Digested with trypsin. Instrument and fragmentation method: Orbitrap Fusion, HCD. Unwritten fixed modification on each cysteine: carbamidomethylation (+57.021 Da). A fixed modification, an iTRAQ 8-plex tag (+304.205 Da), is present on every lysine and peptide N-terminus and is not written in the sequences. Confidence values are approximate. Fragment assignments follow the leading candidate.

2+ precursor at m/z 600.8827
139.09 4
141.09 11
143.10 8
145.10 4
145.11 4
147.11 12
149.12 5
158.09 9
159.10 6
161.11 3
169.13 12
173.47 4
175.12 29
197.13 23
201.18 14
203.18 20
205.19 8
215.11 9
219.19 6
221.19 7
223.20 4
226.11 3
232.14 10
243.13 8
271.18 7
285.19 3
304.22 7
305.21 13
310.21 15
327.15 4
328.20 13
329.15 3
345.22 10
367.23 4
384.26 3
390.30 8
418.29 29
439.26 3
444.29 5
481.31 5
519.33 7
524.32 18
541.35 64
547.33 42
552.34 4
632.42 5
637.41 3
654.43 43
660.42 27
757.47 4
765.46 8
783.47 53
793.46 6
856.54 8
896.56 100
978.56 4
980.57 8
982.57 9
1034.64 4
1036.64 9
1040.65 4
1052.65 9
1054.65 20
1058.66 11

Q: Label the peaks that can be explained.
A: 158.09 is y1-NH3, 169.13 is internal-PV-CO, 175.12 is y1, 197.13 is internal-PV, 215.11 is y2-NH3, 232.14 is y2, 243.13 is internal-EI, 271.18 is y5++, 310.21 is internal-IPV, 328.20 is y3-NH3, 345.22 is y3, 367.23 is internal-PVIG, 439.26 is internal-EIPV, 444.29 is y4, 524.32 is y5-NH3, 541.35 is y5, 547.33 is b2, 632.42 is a3, 637.41 is y6-NH3, 654.43 is y6, 660.42 is b3, 757.47 is b4, 765.46 is y7-H2O, 783.47 is y7, 856.54 is b5

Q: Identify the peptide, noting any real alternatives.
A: IEIPVIGR (confidence 99%)

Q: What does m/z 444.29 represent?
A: m/z 444.29 is y4: the last 4 residues (VIGR), charge 1+.

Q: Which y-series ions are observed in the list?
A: y1, y2, y3, y4, y5, y6 and y7.

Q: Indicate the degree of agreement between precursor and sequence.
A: The computed m/z is 600.8845; the error is therefore -3.0 ppm.